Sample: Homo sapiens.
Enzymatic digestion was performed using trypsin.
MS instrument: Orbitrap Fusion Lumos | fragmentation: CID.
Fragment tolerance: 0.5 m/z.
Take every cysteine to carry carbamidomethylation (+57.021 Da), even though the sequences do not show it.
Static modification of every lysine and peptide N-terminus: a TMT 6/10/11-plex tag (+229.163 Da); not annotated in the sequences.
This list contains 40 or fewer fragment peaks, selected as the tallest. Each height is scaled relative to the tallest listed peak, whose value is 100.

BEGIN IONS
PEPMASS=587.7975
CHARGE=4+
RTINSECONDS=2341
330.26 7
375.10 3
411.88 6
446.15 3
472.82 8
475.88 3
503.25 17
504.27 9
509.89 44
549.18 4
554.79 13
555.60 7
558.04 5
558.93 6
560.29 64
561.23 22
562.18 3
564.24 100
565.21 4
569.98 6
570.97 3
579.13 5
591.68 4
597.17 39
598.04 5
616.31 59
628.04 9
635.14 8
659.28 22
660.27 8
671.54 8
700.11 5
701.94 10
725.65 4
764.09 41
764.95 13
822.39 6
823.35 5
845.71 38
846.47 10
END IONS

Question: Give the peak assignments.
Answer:
- 330.26: y(7)++
- 375.10: y(3)+
- 446.15: y(4)+
- 503.25: y(5)+
- 509.89: b(12)+++
- 560.29: y(6)+
- 561.23: y(6)+ isotope
- 564.24: b(13)+++
- 597.17: b(14)+++
- 616.31: b(15)+++
- 628.04: b(9)++
- 635.14: b(16)+++
- 659.28: y(7)+
- 660.27: y(7)+ isotope
- 671.54: b(10)++
- 700.11: b(11)++
- 701.94: b(18)+++
- 764.09: b(12)++
- 822.39: y(8)+
- 845.71: b(13)++

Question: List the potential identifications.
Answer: RNAHSATTWSGQYVGGAEAR (confident)

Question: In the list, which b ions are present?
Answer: b9, b10, b11, b12, b13, b14, b15, b16 and b18.

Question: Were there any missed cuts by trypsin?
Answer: 1, C-terminal to R1.